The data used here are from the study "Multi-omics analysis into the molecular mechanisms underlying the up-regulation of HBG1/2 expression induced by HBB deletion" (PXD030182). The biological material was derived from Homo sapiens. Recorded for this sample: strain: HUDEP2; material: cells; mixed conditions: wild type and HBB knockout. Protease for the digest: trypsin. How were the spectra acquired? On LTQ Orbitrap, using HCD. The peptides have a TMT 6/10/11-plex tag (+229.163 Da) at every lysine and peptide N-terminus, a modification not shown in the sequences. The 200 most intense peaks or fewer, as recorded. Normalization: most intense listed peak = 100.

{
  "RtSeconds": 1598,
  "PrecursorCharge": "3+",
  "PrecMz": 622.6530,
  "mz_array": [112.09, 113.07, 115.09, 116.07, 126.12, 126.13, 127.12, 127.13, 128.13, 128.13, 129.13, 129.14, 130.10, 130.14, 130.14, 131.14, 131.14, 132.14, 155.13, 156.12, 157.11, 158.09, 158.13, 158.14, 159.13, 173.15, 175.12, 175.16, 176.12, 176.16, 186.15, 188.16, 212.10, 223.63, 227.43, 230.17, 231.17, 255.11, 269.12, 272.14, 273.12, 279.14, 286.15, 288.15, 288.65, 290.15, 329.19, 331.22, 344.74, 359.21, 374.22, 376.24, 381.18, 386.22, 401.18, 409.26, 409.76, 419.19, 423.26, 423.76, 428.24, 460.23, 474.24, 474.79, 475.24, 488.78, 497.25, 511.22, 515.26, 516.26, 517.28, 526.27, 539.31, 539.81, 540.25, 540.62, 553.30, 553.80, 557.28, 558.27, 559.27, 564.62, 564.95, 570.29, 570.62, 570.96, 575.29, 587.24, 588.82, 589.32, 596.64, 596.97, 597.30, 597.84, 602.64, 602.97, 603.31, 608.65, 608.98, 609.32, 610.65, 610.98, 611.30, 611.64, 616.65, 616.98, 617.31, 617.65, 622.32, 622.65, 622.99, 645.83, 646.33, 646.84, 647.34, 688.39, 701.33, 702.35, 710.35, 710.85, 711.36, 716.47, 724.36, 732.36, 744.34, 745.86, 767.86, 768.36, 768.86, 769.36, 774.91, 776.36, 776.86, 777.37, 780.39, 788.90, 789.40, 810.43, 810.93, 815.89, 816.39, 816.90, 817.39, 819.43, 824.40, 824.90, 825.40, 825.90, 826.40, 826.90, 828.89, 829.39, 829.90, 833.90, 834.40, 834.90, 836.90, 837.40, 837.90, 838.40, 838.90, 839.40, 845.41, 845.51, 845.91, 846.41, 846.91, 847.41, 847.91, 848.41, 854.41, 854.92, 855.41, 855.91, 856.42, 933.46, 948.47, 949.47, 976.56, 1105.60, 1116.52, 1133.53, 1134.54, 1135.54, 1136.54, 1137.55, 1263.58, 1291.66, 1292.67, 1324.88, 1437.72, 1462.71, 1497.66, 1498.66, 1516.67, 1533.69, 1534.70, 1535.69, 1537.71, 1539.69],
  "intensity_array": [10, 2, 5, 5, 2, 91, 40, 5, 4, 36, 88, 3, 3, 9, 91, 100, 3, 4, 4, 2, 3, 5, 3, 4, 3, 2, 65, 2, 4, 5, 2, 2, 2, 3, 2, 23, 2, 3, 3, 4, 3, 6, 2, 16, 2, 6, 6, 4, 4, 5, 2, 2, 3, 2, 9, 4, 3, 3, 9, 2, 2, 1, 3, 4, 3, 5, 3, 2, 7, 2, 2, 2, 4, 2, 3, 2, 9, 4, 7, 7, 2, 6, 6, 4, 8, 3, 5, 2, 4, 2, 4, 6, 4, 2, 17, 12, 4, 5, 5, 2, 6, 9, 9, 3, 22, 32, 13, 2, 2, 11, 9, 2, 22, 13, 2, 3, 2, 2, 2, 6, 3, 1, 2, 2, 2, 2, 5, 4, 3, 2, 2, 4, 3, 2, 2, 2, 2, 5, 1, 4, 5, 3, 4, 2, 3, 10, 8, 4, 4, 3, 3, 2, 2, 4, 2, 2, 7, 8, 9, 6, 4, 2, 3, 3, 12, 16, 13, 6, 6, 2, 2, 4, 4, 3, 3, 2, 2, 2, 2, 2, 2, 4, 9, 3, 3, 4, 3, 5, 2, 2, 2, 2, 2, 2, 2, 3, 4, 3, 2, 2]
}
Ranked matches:
1. EKEMEADERDR (0.99)
Modifications: only the fixed ones | Chemical formula: C70[13C]8H130N20[15N]2O28S | Calculated monoisotopic mass: 1864.9355 Da | Matched intensity: 64% | Bonds covered: 10 of 10 | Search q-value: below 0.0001 | Organism: Homo sapiens | Observed mass: 1864.937 Da | Order not fixed by the main ion series: none
Marked peaks: 131.14 = tag reporter, 130.14 = tag reporter, 126.13 = tag reporter, 129.13 = tag reporter, 175.12 = y1, 127.12 = tag reporter, 128.13 = tag reporter, 616.98 = precursor-NH3+++, 230.17 = whole tag, 616.65 = precursor-H2O+++, 646.33 = b7++, 288.15 = y4++, 617.31 = precursor-NH3+++ isotope, 646.84 = b7++ isotope, 622.65 = precursor+++, 112.09 = imm R-NH3, 837.90 = b10-NH3++, 622.99 = precursor+++ isotope, 423.26 = b3++, 130.14 = tag reporter, 401.18 = internal DER, 553.30 = b5++, 557.28 = y4-H2O, 558.27 = y4-NH3, 290.15 = y2, 710.85 = b8++, 279.14 = y4-H2O++, 838.40 = b10-NH3++ isotope, 158.09 = y1-NH3, 127.13 = tag reporter, 359.21 = b1, 488.78 = b4++, 575.29 = y4, 1291.66 = b7, 272.14 = y2-H2O, 128.13 = tag reporter, 331.22 = a1, 838.90 = b10-NH3++ 2nd isotope, 132.14 = tag reporter isotope, 553.80 = b5++ isotope, 176.12 = y1 isotope, 588.82 = b6++, 131.14 = tag reporter, 129.14 = tag reporter, 157.11 = y1-H2O, 223.63 = y3++, 273.12 = y2-NH3, 711.36 = b8++ isotope, 845.51 = b3, 381.18 = y6++, 647.34 = b7++ 2nd isotope, 1292.67 = b7 isotope, 286.15 = internal ER, 1105.60 = b5, 780.39 = b9-NH3++, 423.76 = b3++ isotope, 288.65 = y4++ isotope, 617.65 = precursor-NH3+++ 2nd isotope, 589.32 = b6++ isotope, 789.40 = b9++ isotope, 126.12 = tag reporter, 745.86 = y10-NH3++, 511.22 = y8++, 788.90 = b9++, 231.17 = whole tag isotope, 839.40 = b10-NH3++ 3rd isotope, 428.24 = y3-H2O, 559.27 = y4-NH3 isotope, 976.56 = b4, 716.47 = b2